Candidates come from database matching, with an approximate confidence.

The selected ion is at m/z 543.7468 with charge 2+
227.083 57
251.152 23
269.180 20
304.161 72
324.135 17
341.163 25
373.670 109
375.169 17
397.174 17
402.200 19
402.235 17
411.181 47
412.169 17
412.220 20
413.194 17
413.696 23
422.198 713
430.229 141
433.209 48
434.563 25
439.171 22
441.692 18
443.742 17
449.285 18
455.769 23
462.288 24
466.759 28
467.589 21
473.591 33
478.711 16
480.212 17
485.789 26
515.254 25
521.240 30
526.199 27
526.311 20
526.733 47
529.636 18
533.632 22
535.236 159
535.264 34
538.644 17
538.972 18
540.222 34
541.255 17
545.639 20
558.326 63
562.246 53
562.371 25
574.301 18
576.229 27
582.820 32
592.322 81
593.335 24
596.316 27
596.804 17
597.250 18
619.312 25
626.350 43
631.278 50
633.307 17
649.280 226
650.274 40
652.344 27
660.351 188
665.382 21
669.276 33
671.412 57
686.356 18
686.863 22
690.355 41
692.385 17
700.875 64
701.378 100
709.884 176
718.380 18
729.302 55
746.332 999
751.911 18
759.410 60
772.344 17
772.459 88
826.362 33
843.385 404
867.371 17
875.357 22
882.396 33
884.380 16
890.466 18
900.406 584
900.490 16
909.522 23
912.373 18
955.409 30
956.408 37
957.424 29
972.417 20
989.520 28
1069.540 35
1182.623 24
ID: WGPPSEEER - almost certain
Modifications: none
Calculated mass: 1085.4778 Da
Error: +1.2 ppm
Intensity explained: 56%
Bonds covered: 8 of 8
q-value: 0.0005
Residues whose order the peaks leave open: none
Assignments:
y6: 746.332
y7^2: 422.198
y8: 900.406
y7: 843.385
y5: 649.280
precursor-17^2: 535.236
y6^2: 373.670
y2: 304.161
y6-17: 729.302
y4: 562.246
y3: 433.209
y8-18: 882.396
int PPSEEE: 669.276
y7-17: 826.362
b3: 341.163
b8: 912.373
y7-18^2: 413.194
a8: 884.380

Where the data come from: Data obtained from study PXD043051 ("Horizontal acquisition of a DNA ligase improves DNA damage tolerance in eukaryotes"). The sample derives from Adineta vaga. Recorded for this sample: material: whole animal soluble protein extract. Protein cleavage by trypsin. MS instrument: timsTOF Pro.